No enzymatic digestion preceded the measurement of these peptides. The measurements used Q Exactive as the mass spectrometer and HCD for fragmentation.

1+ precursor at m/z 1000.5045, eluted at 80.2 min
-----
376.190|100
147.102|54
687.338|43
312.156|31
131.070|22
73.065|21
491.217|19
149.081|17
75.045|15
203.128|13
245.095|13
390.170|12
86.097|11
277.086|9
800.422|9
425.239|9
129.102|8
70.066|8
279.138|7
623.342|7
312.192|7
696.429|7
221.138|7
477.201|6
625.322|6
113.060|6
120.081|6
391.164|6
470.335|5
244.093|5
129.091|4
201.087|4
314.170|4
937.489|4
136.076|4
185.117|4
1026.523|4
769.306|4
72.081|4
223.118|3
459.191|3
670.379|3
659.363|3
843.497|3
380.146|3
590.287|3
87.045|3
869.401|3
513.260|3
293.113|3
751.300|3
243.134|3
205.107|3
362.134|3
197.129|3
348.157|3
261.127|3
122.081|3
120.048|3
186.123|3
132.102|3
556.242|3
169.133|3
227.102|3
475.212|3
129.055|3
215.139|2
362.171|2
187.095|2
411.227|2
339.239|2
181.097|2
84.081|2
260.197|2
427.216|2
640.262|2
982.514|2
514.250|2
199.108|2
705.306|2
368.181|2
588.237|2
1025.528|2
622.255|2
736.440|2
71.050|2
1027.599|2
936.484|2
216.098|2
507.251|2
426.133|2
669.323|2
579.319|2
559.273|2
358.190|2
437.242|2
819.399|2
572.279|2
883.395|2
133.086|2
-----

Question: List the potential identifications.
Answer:
#1 AELPVDPM(+15.99)L	0.99

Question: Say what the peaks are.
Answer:
  70.07 imm P
  72.08 imm V
  86.10 imm L/I
  132.10 y1
  201.09 b2
  215.14 y2-CH4SO
  261.13 y2-H2O
  279.14 y2
  312.16 internal-PVD
  312.19 y3-CH4SO
  314.17 b3
  376.19 y3
  411.23 b4
  425.24 internal-LPVD
  427.22 y4-CH4SO
  459.19 internal-VDPM(+15.99)
  491.22 y4
  556.24 internal-PVDPM(+15.99)
  572.28 y5-H2O
  590.29 y5
  623.34 y6-CH4SO
  625.32 b6
  669.32 y6-H2O
  687.34 y6
  800.42 y7
  869.40 b8

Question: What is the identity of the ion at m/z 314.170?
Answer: It is b3 at m/z 314.170: the first 3 residues (AEL), charge 1+.

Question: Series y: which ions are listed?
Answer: y1, y2, y3, y4, y5, y6 and y7.